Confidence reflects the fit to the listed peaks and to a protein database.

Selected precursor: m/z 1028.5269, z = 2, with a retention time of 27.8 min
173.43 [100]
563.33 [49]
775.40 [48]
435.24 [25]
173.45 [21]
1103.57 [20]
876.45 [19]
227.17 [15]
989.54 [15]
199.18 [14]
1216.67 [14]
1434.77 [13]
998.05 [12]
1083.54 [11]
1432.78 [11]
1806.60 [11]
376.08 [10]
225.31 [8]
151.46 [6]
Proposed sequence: ILYSM(+15.99)SELNLTPDKPYR (99%)
Chemical formula: C92H146N22O29S
Mass error: +2.2 ppm
Intensity explained: 52%
Bond coverage: 8 of 16
Taxon: Clostridioides difficile
Residues whose order the peaks leave open: Y3-E7, P12-D13, P15-R17
Assigned peaks: {"a2": 199.18, "b2": 227.17, "y3": 435.24, "y4": 563.33, "y6": 775.40, "y7": 876.45, "y8": 989.54, "y9": 1103.57, "y10": 1216.67}

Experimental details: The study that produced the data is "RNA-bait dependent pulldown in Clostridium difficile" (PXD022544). Source species: Clostridioides difficile 630. The enzyme used for digestion was trypsin. The measurements used Orbitrap Fusion as the mass spectrometer and HCD for fragmentation.